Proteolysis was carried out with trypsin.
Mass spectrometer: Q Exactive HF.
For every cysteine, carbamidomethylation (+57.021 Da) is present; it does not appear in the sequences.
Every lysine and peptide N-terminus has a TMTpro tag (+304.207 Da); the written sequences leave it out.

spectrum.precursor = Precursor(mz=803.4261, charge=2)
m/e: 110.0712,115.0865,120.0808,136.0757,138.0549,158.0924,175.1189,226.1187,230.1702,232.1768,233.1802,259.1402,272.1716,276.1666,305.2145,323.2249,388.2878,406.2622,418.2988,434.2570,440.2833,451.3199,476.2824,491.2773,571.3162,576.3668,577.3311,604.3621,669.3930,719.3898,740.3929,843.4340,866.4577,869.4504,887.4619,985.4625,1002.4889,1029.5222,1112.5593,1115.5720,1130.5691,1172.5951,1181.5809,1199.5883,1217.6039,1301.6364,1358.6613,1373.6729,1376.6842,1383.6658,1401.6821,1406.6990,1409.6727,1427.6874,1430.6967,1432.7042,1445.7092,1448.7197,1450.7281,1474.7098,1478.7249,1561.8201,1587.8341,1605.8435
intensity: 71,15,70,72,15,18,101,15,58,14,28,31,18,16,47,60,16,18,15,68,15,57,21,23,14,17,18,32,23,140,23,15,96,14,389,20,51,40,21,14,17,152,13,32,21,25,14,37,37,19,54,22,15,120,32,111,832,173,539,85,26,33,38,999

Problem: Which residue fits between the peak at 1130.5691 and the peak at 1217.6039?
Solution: The spacing comes out at 87.0348. That corresponds to serine (S), residue mass 87.0320.

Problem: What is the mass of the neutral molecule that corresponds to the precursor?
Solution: 1604.838 Da, the result of (m/z minus 1.00728) times 2.

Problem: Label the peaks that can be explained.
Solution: 175.12 -> y1 +R, 276.17 -> y2 +T, 476.28 -> y4 +SI, 577.33 -> y5 +T, 740.39 -> y6 +Y, 887.46 -> y7 +F, 1002.49 -> y8 +D, 1115.57 -> y9 +I, 1172.60 -> y10 +G, 434.26 -> b1 +E, 491.28 -> b2 +G, 604.36 -> b3 +I, 719.39 -> b4 +D, 866.46 -> b5 +F, 1029.52 -> b6 +Y, 1130.57 -> b7 +T, 1217.60 -> b8 +S, 158.09 -> y1-NH3, 259.14 -> y2-NH3, 869.45 -> y7-H2O, 985.46 -> y8-NH3, 1112.56 -> b7-H2O, 1199.59 -> b8-H2O, 406.26 -> a1, 576.37 -> a3, 1605.84 -> parent, 120.08 -> immonium F, 136.08 -> immonium Y, 305.21 -> whole tag

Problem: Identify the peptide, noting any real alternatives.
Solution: EGIDFYTSITR
Estimated probability: 99%

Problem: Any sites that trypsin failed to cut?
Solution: The peptide contains none.